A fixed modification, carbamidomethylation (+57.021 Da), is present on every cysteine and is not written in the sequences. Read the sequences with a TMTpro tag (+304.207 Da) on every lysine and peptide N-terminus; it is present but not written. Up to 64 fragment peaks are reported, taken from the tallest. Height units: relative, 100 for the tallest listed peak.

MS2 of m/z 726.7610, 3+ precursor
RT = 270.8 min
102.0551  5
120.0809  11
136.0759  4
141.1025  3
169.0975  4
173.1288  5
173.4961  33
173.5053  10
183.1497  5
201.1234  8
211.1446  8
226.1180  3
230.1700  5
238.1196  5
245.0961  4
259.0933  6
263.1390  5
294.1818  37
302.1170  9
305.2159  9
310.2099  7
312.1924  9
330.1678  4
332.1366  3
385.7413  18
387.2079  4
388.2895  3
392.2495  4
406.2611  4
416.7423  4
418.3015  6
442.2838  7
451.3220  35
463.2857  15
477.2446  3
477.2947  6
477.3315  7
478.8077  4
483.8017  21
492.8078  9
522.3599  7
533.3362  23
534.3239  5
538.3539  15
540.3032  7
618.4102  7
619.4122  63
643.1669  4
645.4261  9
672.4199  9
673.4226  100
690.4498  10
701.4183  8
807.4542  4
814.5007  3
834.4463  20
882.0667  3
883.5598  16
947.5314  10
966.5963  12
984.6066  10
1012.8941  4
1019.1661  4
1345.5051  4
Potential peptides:
#1 SAPLPLTVEEFAPAK - confident
Monoisotopic mass: 2177.2593 Da
Error: +0.9 ppm
Explained intensity: 57%
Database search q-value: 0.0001
Observed mass: 2177.261 Da
Fragment ions:
y1: 451.3220
y2: 522.3599
y3: 619.4122
y3^2: 310.2099
y4: 690.4498
b1: 392.2495
b2: 463.2857
b4: 673.4226
b6: 883.5598
b7: 984.6066
b7-H2O: 966.5963
a4: 645.4261
internal-AP-CO: 141.1025
internal-AP: 169.0975
internal-TV-CO: 173.1288
internal-PL-CO: 183.1497
internal-TV: 201.1234
internal-PL: 211.1446
internal-EE: 259.0933
internal-PLT-H2O: 294.1818
internal-PLT: 312.1924
internal-TVE: 330.1678
internal-PLTVE: 540.3032
Imm-E: 102.0551
Imm-F: 120.0809
tag ion: 305.2159

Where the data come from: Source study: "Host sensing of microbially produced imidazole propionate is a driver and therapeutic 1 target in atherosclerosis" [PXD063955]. The sample was prepared from Mus musculus. Enzyme used for proteolysis: trypsin. The spectra come from Orbitrap Fusion, and fragmentation was by HCD.